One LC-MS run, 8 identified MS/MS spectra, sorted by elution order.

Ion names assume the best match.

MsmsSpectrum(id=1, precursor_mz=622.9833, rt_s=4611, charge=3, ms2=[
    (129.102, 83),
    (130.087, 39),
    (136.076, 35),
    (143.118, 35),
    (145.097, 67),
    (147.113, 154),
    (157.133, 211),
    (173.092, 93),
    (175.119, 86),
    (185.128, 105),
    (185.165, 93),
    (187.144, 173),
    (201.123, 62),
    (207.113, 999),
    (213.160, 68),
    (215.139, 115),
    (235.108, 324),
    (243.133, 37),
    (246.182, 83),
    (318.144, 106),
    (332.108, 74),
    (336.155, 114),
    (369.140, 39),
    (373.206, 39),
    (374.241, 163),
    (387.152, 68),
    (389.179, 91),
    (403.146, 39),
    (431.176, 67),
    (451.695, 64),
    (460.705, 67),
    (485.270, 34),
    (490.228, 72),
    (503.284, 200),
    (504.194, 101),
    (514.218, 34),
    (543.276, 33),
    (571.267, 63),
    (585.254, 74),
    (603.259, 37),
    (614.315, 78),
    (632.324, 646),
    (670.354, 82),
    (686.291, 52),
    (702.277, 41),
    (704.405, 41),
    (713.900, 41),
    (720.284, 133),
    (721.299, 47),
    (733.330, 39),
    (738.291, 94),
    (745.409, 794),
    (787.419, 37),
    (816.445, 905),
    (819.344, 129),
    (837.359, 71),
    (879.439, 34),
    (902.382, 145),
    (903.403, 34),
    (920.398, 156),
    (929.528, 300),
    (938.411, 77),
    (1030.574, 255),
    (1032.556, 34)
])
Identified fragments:
m/z 129.10: y1-H2O
m/z 130.09: y1-NH3
m/z 145.10: internal-TA-CO
m/z 147.11: y1
m/z 157.13: internal-LA-CO
m/z 173.09: internal-TA
m/z 185.13: internal-LA
m/z 187.14: internal-TL-CO
m/z 201.12: internal-VT
m/z 207.11: a2
m/z 215.14: internal-TL
m/z 235.11: b2
m/z 243.13: internal-IE
m/z 246.18: y2
m/z 318.14: b3-H2O
m/z 332.11: internal-TDD
m/z 336.16: b3
m/z 373.21: y7 2+
m/z 374.24: y4
m/z 387.15: internal-EEGA
m/z 389.18: b4-H2O
m/z 403.15: internal-ATDD
m/z 431.18: internal-TDDV
m/z 485.27: y5-H2O
m/z 490.23: b5-H2O
m/z 503.28: y5
m/z 614.32: y6-H2O
m/z 632.32: y6
m/z 720.28: b7-H2O
m/z 738.29: b7
m/z 745.41: y7
m/z 816.45: y8
m/z 819.34: b8-H2O
m/z 837.36: b8
m/z 920.40: b9-H2O
m/z 929.53: y9
m/z 938.41: b9
m/z 1030.57: y10
Proposed sequence: SFTATDDVTLAIEEGAVK - 0.99
Backbone bonds with an ion: 12 of 17

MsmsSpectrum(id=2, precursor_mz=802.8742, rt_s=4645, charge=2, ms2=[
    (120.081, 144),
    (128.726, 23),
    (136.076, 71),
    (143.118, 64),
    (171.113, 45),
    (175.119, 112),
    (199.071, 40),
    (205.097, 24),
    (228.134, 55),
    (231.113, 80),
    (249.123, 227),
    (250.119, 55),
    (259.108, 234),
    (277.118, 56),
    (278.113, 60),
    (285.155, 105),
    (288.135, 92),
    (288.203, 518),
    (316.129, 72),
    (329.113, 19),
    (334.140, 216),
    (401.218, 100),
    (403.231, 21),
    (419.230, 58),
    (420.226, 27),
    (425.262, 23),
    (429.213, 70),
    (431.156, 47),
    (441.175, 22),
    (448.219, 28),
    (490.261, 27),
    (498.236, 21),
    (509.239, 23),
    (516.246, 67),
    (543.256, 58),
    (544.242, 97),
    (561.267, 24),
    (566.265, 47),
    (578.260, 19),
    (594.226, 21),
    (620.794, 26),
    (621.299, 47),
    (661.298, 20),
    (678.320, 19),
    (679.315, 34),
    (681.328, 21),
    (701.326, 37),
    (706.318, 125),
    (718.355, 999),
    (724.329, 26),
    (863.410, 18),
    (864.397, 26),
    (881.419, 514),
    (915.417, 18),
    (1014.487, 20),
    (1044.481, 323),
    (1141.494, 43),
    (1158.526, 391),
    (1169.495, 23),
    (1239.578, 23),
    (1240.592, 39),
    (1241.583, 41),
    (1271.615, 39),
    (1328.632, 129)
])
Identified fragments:
m/z 120.08: F immonium
m/z 136.08: Y immonium
m/z 143.12: internal-GL-CO
m/z 171.11: internal-GL
m/z 175.12: y1
m/z 205.10: internal-FG
m/z 228.13: internal-LN
m/z 249.12: a2
m/z 250.12: internal-NY-CO
m/z 259.11: b2-H2O
m/z 277.12: b2
m/z 278.11: internal-NY
m/z 285.16: internal-GLN
m/z 288.20: y2
m/z 316.13: b3-H2O
m/z 334.14: b3
m/z 403.23: y3
m/z 429.21: b4-H2O
m/z 441.18: internal-NYY
m/z 448.22: internal-GLNY
m/z 490.26: y4
m/z 543.26: b5-H2O
m/z 544.24: b5-NH3
m/z 561.27: b5
m/z 621.30: y5
m/z 701.33: y6-NH3
m/z 706.32: b6-H2O
m/z 718.36: y6
m/z 724.33: b6
m/z 863.41: y7-H2O
m/z 864.40: y7-NH3
m/z 881.42: y7
m/z 1044.48: y8
m/z 1141.49: y9-NH3
m/z 1158.53: y9
m/z 1271.62: y10
m/z 1328.63: y11
Proposed sequence: EFGLNYYPMSDIR - 0.99
Backbone bonds with an ion: 11 of 12

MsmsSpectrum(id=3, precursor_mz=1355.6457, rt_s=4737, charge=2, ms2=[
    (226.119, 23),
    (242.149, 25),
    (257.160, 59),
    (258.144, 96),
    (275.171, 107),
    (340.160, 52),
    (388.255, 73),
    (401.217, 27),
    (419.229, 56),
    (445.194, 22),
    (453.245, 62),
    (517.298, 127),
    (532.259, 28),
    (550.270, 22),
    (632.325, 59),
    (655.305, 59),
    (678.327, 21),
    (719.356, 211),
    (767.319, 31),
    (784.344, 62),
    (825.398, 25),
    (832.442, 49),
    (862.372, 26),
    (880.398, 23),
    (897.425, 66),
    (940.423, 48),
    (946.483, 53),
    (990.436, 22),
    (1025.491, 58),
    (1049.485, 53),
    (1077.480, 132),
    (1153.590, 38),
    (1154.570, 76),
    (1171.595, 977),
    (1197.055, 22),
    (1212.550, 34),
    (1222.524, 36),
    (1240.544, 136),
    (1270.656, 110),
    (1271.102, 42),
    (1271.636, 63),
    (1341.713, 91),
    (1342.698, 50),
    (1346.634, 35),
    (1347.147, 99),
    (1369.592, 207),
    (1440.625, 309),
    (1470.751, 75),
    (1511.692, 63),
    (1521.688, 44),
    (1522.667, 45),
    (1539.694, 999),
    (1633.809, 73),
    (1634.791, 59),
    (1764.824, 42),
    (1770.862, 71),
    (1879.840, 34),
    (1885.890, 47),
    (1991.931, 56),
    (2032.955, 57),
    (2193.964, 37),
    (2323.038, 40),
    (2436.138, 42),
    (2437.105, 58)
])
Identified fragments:
m/z 226.12: internal-PQ
m/z 242.15: internal-IQ
m/z 257.16: y2-H2O
m/z 258.14: y2-NH3
m/z 275.17: y2
m/z 340.16: internal-PQN
m/z 388.26: y3
m/z 401.22: b4-H2O
m/z 419.23: b4
m/z 445.19: internal-ISDE
m/z 453.25: internal-PQNI
m/z 517.30: y4
m/z 532.26: b5-H2O
m/z 550.27: b5
m/z 632.33: y5
m/z 655.31: internal-PQNISD
m/z 678.33: b6
m/z 719.36: y6
m/z 825.40: b7
m/z 832.44: y7
m/z 940.42: b8
m/z 946.48: y8
m/z 1049.49: a9
m/z 1077.48: b9
m/z 1153.59: y10-H2O
m/z 1154.57: y10-NH3
m/z 1171.60: y10
m/z 1197.06: y20 2+
m/z 1212.55: a10
m/z 1222.52: b10-H2O
m/z 1240.54: b10
m/z 1270.66: y11
m/z 1341.71: y12
m/z 1346.63: precursor-H2O 2+
m/z 1369.59: b11
m/z 1440.63: b12
m/z 1470.75: y13
m/z 1511.69: a13
m/z 1521.69: b13-H2O
m/z 1522.67: b13-NH3
m/z 1539.69: b13
m/z 1633.81: y14
m/z 1770.86: y15
m/z 1885.89: y16
m/z 1991.93: b17
m/z 2032.96: y17
m/z 2323.04: b20
m/z 2436.14: b21
Proposed sequence: AVFTMQFDHYEAVPQNISDEIQK - 0.99
Backbone bonds with an ion: 18 of 22

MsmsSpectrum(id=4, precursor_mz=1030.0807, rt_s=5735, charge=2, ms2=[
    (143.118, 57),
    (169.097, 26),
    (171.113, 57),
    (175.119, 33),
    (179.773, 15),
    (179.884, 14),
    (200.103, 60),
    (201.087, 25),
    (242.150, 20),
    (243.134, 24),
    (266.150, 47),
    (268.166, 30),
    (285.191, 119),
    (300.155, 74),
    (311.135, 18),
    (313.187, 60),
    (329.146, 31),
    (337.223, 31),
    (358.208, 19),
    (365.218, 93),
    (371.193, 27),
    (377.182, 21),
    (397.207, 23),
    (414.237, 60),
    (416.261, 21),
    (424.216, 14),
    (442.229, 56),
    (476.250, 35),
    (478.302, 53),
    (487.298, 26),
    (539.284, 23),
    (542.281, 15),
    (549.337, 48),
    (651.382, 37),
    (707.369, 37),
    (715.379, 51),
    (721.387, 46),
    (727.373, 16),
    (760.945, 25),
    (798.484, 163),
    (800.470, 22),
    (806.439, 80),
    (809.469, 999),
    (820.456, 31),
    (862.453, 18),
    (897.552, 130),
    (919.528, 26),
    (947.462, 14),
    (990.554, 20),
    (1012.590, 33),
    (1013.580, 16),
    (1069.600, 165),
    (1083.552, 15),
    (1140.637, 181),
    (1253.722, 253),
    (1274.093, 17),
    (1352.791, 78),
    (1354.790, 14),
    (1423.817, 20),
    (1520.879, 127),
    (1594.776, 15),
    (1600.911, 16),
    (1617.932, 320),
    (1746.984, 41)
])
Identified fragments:
m/z 143.12: internal-GI-CO
m/z 169.10: internal-PA
m/z 171.11: internal-GI
m/z 175.12: y1
m/z 200.10: b3
m/z 242.15: internal-QL
m/z 243.13: internal-IE
m/z 266.15: internal-PPA
m/z 268.17: internal-PAV
m/z 285.19: a4
m/z 300.16: internal-GIE
m/z 313.19: b4
m/z 365.22: internal-PPAV
m/z 371.19: internal-AGIE
m/z 397.21: internal-GIEP
m/z 414.24: a5
m/z 416.26: y3
m/z 424.22: b5-H2O
m/z 442.23: b5
m/z 478.30: internal-PPAVL
m/z 487.30: y4
m/z 539.28: b6
m/z 549.34: internal-PPAVLA
m/z 707.37: b8
m/z 760.95: y15 2+
m/z 798.48: y7
m/z 800.47: y16-H2O 2+
m/z 806.44: b9
m/z 809.47: y16 2+
m/z 897.55: y8
m/z 919.53: b10
m/z 990.55: b11
m/z 1069.60: y10
m/z 1140.64: y11
m/z 1253.72: y12
m/z 1352.79: y13
m/z 1423.82: y14
m/z 1520.88: y15
m/z 1600.91: y16-NH3
m/z 1617.93: y16
m/z 1746.98: y17
Proposed sequence: AAGIEPPAVLAGDVPTLAQLR - 0.99
Backbone bonds with an ion: 14 of 20

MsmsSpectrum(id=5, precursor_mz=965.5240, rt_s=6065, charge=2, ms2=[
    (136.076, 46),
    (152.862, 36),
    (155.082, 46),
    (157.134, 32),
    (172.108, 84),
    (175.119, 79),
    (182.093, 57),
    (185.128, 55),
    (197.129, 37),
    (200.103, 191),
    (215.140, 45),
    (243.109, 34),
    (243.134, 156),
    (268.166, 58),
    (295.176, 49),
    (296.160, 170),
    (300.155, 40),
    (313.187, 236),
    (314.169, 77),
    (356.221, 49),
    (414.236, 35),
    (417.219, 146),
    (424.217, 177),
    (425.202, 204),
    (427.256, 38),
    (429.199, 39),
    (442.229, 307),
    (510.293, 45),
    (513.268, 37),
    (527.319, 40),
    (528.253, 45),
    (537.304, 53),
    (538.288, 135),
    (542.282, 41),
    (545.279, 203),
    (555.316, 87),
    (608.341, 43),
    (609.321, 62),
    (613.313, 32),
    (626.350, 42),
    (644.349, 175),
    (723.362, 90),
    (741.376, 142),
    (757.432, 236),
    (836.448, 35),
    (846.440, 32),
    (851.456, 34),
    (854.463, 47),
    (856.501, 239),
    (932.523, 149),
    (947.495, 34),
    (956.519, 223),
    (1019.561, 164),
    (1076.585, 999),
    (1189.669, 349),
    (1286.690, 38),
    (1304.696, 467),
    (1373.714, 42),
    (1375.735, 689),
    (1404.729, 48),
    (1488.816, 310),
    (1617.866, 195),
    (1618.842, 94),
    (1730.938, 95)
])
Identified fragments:
m/z 136.08: Y immonium
m/z 157.13: internal-AL-CO
m/z 172.11: a2
m/z 175.12: y1
m/z 182.09: b2-H2O
m/z 185.13: internal-AL
m/z 200.10: b2
m/z 215.14: internal-LE-CO
m/z 243.11: internal-GAN
m/z 243.13: internal-LE
m/z 295.18: b3-H2O
m/z 296.16: b3-NH3
m/z 300.16: internal-IAD
m/z 313.19: b3
m/z 314.17: internal-ALE
m/z 414.24: a4
m/z 417.22: y4
m/z 424.22: b4-H2O
m/z 425.20: b4-NH3
m/z 427.26: internal-ALEI
m/z 429.20: internal-EIAD
m/z 442.23: b4
m/z 527.32: a5
m/z 528.25: y5-NH3
m/z 537.30: b5-H2O
m/z 538.29: b5-NH3
m/z 545.28: y5
m/z 555.32: b5
m/z 608.34: b6-H2O
m/z 609.32: b6-NH3
m/z 626.35: b6
m/z 644.35: y6
m/z 723.36: b7-H2O
m/z 741.38: b7
m/z 757.43: y7
m/z 836.45: b8-H2O
m/z 854.46: b8
m/z 856.50: y8
m/z 956.52: precursor-H2O 2+
m/z 1019.56: y9
m/z 1076.59: y10
m/z 1189.67: y11
m/z 1286.69: b12
m/z 1304.70: y12
m/z 1375.74: y13
m/z 1488.82: y14
m/z 1617.87: y15
m/z 1730.94: y16
Proposed sequence: QALEIADIGYVLVQGANR - 0.99
Backbone bonds with an ion: 14 of 17

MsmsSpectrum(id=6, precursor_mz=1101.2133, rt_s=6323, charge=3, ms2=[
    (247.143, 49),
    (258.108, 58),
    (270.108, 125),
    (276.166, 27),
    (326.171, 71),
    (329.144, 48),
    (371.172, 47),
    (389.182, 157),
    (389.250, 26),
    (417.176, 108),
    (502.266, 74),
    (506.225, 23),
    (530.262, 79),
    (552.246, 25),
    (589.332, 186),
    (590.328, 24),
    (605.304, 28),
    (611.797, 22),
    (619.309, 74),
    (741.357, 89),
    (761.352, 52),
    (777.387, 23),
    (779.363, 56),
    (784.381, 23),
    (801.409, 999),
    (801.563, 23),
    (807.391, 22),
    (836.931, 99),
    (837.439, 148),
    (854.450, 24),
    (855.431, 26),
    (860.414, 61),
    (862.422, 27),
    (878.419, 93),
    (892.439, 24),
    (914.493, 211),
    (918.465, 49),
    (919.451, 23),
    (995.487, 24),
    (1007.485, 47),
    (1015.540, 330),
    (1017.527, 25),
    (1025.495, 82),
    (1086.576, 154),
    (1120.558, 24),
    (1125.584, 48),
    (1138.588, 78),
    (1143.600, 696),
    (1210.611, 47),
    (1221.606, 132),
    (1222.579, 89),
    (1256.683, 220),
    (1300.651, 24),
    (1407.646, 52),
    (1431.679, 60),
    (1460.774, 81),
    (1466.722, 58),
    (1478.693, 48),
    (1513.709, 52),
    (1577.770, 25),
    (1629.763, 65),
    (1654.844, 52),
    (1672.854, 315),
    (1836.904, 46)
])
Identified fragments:
m/z 247.14: b2
m/z 258.11: internal-QE
m/z 270.11: internal-PDG
m/z 276.17: y2
m/z 326.17: internal-LPD
m/z 329.14: internal-AQE
m/z 389.25: y3
m/z 417.18: internal-PDGF
m/z 506.23: b5
m/z 530.26: internal-PDGFL
m/z 589.33: y5
m/z 619.31: b6
m/z 784.38: y7-NH3
m/z 801.41: y7
m/z 807.39: b8
m/z 836.93: y16 2+
m/z 837.44: y16 2+ isotope
m/z 860.41: b9-H2O
m/z 878.42: b9
m/z 914.49: y8
m/z 918.47: y17 2+
m/z 1007.49: b10-H2O
m/z 1015.54: y9
m/z 1025.50: b10
m/z 1086.58: y10
m/z 1120.56: b11-H2O
m/z 1125.58: y11-H2O
m/z 1138.59: b11
m/z 1143.60: y11
m/z 1256.68: y12
m/z 1460.77: y14
m/z 1466.72: b14
m/z 1577.77: y30 2+
m/z 1629.76: b15
m/z 1654.84: y16-H2O
m/z 1672.85: y16
Proposed sequence: FVSGDISTAFIAQEYPDGFLGATLPDAEITR - 0.99
Backbone bonds with an ion: 20 of 30

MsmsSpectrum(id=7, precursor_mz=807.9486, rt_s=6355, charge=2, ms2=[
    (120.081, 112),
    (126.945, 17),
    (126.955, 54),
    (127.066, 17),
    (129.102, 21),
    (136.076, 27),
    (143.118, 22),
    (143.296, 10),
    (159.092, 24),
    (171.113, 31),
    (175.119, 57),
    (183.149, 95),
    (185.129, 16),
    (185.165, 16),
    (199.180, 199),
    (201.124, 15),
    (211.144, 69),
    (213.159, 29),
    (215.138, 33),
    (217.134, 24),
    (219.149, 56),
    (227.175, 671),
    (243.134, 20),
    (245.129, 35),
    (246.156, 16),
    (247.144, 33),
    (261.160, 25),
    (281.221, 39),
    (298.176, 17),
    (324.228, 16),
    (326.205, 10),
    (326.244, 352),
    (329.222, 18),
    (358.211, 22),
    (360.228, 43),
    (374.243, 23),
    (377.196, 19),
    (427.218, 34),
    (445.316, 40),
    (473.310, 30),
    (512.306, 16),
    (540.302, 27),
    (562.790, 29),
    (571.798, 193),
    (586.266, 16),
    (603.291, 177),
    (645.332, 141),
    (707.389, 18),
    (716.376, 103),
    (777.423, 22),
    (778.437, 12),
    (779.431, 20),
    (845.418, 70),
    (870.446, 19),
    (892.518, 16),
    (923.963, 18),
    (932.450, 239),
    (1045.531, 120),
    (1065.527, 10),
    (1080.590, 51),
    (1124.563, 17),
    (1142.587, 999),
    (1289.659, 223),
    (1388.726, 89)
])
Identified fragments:
m/z 120.08: F immonium
m/z 175.12: y1
m/z 183.15: internal-PL-CO
m/z 185.17: internal-LV-CO
m/z 199.18: a2
m/z 201.12: internal-LS
m/z 211.14: internal-PL
m/z 213.16: internal-LV
m/z 215.14: internal-EL-CO
m/z 217.13: internal-FP-CO
m/z 219.15: internal-VF-CO
m/z 227.18: b2
m/z 243.13: internal-EL
m/z 245.13: internal-FP
m/z 246.16: y2
m/z 247.14: internal-VF
m/z 298.18: internal-PLS
m/z 326.24: b3
m/z 358.21: internal-FPL
m/z 360.23: internal-LVF
m/z 377.20: y3
m/z 427.22: internal-PLSE
m/z 445.32: a4
m/z 473.31: b4
m/z 540.30: internal-PLSEL
m/z 562.79: y10-H2O 2+
m/z 571.80: y10 2+
m/z 586.27: y5-NH3
m/z 603.29: y5
m/z 645.33: y11 2+
m/z 716.38: y6
m/z 845.42: y7
m/z 932.45: y8
m/z 1045.53: y9
m/z 1142.59: y10
m/z 1289.66: y11
m/z 1388.73: y12
Proposed sequence: LLVFPLSELPEMAR - 0.99
Backbone bonds with an ion: 11 of 13

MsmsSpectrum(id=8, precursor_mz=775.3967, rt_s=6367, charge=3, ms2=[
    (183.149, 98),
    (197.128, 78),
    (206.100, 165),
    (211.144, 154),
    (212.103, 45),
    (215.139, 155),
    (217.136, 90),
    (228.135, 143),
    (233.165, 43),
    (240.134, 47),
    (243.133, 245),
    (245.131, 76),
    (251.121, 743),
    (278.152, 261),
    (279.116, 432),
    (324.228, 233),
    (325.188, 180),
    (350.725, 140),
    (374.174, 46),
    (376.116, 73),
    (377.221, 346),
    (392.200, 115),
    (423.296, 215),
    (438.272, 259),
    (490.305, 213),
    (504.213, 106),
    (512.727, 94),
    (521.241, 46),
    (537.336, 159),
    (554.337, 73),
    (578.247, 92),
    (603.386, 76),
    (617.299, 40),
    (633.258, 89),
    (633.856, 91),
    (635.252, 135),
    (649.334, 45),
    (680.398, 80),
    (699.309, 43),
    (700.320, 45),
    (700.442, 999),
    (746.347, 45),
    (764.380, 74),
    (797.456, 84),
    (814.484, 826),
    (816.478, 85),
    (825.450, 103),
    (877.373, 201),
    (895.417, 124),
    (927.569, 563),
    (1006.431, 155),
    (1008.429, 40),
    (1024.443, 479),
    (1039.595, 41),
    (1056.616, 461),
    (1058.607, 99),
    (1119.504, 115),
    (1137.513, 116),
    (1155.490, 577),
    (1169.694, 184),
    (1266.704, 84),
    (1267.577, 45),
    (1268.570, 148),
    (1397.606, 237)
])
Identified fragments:
m/z 183.15: internal-PL-CO
m/z 211.14: internal-PL
m/z 212.10: internal-NP
m/z 215.14: internal-IE-CO
m/z 217.14: internal-ML-CO
m/z 228.14: internal-IN
m/z 243.13: internal-IE
m/z 245.13: internal-ML
m/z 251.12: a2
m/z 278.15: y2
m/z 279.12: b2
m/z 324.23: internal-PLI
m/z 325.19: internal-INP
m/z 350.73: y6 2+
m/z 374.17: b6-NH3 2+
m/z 376.12: internal-DME
m/z 377.22: y3
m/z 392.20: b3
m/z 423.30: internal-PLIV
m/z 438.27: internal-INPL
m/z 490.31: y4
m/z 504.21: b8-NH3 2+
m/z 512.73: b8 2+
m/z 521.24: b4
m/z 554.34: internal-PLIVM
m/z 578.25: b9 2+
m/z 603.39: y5
m/z 649.33: b5
m/z 699.31: b11 2+
m/z 700.44: y6
m/z 746.35: b6-H2O
m/z 797.46: y7-NH3
m/z 814.48: y7
m/z 927.57: y8
m/z 1006.43: b8-H2O
m/z 1024.44: b8
m/z 1039.60: y9-NH3
m/z 1056.62: y9
m/z 1155.49: b9
m/z 1169.69: y10
m/z 1268.57: b10
m/z 1397.61: b11
Proposed sequence: MFIEKDMEMLEINPLIVMK - 0.99
Backbone bonds with an ion: 14 of 18

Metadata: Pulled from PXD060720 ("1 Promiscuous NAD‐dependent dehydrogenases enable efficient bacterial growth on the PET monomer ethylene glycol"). Taxon: Paracoccus denitrificans SD1. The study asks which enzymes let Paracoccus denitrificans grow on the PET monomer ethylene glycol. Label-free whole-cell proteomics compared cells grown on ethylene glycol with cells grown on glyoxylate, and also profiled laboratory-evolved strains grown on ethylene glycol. Experimental condition: material: cells. Proteolysis was carried out with trypsin. Spectra were acquired by HCD fragmentation; the instrument was Orbitrap Exploris 480.